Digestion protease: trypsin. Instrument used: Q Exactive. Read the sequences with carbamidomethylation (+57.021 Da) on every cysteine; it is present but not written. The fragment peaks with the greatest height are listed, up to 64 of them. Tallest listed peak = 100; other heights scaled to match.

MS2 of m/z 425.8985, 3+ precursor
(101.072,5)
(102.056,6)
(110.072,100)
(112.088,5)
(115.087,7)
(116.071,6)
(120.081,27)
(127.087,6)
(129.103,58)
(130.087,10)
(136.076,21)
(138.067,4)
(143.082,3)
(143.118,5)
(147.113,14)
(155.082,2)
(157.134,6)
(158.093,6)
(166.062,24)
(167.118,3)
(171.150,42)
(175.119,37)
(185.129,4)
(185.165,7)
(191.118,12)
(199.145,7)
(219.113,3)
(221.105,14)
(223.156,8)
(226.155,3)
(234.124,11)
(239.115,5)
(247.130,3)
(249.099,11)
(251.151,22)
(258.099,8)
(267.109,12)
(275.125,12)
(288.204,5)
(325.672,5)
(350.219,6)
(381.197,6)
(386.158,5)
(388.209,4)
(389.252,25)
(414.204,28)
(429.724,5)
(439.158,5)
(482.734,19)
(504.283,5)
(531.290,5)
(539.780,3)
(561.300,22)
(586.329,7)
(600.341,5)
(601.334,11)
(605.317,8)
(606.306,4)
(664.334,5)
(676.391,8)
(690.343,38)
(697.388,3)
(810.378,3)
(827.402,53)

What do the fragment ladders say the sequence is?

With m/z 425.8985 and charge 3+, the precursor has a neutral mass of 1274.674 Da.

y ions: C-terminus first, starting mass water plus a proton (19.018):
y1 175.119: +156.101 = R
y2 288.204: +113.085 = L/I
y3 389.252: +101.048 = T
y4 504.283: +115.031 = D
y5 561.300: +57.017 = G
y6 690.343: +129.043 = E
y7 827.402: +137.059 = H
How far from the last y ion to MH+? 448.28 = an unresolved gap

Result: <gap 448.28>HEGDTLR, incomplete where a mass is shown. L stands for leucine or isoleucine, which have the same mass.

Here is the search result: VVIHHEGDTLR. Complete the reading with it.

Gap 448.28 -> VVIH (448.280)
The peptide's calculated mass is 1274.673 Da.

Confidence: very strong
Ions assigned: 102.056 [imm. E], 110.072 [imm. H], 112.088 [imm. R-NH3], 158.093 [y1-NH3], 171.150 [a2], 175.119 [y1], 199.145 [b2], 223.156 [int(IH-CO)], 239.115 [int(HE-CO)], 247.130 [int(HH-CO)], 249.099 [int(HE-H2O)], 251.151 [int(IH)], 267.109 [int(HE)], 275.125 [int(HH)], 288.204 [y2], 350.219 [int(VIH)], 388.209 [int(IHH)], 389.252 [y3], 414.204 [y7++], 439.158 [int(HEGD)], 482.734 [y8++], 504.283 [y4], 561.300 [y5], 690.343 [y6], 810.378 [y7-NH3], 827.402 [y7]